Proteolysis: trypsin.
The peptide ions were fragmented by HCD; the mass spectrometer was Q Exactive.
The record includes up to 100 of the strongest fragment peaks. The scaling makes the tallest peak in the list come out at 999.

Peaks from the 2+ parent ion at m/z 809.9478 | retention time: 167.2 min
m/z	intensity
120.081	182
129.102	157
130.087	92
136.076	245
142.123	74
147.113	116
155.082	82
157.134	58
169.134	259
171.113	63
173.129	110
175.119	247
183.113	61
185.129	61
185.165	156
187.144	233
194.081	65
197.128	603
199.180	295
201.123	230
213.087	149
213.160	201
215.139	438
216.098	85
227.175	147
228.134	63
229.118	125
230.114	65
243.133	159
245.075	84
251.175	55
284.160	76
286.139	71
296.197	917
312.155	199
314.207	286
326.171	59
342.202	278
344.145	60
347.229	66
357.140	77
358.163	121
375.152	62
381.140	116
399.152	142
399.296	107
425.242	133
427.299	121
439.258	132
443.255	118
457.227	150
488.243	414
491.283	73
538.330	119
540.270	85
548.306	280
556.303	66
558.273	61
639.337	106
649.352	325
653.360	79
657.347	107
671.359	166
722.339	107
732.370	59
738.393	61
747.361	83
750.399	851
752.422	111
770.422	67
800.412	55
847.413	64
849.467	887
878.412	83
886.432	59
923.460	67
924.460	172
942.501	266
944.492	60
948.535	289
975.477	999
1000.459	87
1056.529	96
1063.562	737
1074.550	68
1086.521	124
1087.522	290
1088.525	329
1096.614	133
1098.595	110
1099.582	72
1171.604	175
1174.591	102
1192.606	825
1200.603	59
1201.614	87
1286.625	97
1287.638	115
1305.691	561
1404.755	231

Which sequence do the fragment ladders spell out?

For the precursor at m/z 809.9478 in charge state 2+, the neutral mass is 1617.881 Da.

The y series is read from the C-terminus and starts from water plus a proton (19.018):
y1 147.113: +128.095 = K
y3 347.229: +200.116 = a gap, perhaps L/I + S, or T + V
y5 491.283: +144.054 = a gap, perhaps G + S
y6 548.306: +57.023 = G
y7 649.352: +101.046 = T
y8 750.399: +101.047 = T
y9 849.467: +99.068 = V
y10 948.535: +99.068 = V
y11 1063.562: +115.027 = D
y12 1192.606: +129.044 = E
y13 1305.691: +113.085 = L/I
y14 1404.755: +99.064 = V
From: last y ion; to: whole peptide (MH+); difference: 214.13 = a gap, perhaps L/I + T

b ladder (N-terminus first), start = proton (1.007):
b2 215.139: +214.132 = a gap, perhaps L/I + T
b3 314.207: +99.068 = V
b ion 671.359: +357.152 = a gap, not read here

The steps fix (214.132 Da)VLEDVVTTG(144.054 Da)(200.116 Da)K, where a mass stands for residues that they leave open. I and L are not distinguished.

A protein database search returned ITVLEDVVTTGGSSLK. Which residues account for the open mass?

The gap of 214.132 is IT, calculated 214.132.
The gap of 144.054 is GS, calculated 144.053.
The gap of 200.116 is SL, calculated 200.116.
Whole peptide: calculated 1617.883 Da, measured 1617.881.

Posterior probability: 99%
Peak identities:
m/z 147.113: y_1 +K
m/z 347.229: y_3 +SL
m/z 491.283: y_5 +GS
m/z 548.306: y_6 +G
m/z 649.352: y_7 +T
m/z 750.399: y_8 +T
m/z 849.467: y_9 +V
m/z 425.242: y_9(2+)
m/z 948.535: y_10 +V
m/z 1063.562: y_11 +D
m/z 1192.606: y_12 +E
m/z 1305.691: y_13 +L
m/z 1404.755: y_14 +V
m/z 215.139: b_2 +IT
m/z 314.207: b_3 +V
m/z 671.359: b_6 +LED
m/z 129.102: y_1-H2O
m/z 130.087: y_1-NH3
m/z 1174.591: y_12-H2O
m/z 197.128: b_2-H2O
m/z 296.197: b_3-H2O
m/z 752.422: b_7-H2O
m/z 187.144: a_2
m/z 173.129: internal TV-CO
m/z 183.113: internal TV-H2O
m/z 185.165: internal VL-CO
m/z 201.123: internal TV
m/z 213.160: internal VL
m/z 216.098: internal TGG
m/z 243.133: internal LE
m/z 245.075: internal ED
m/z 342.202: internal VLE
m/z 344.145: internal EDV
m/z 358.163: internal LED
m/z 443.255: internal TVLE
m/z 457.227: internal VLED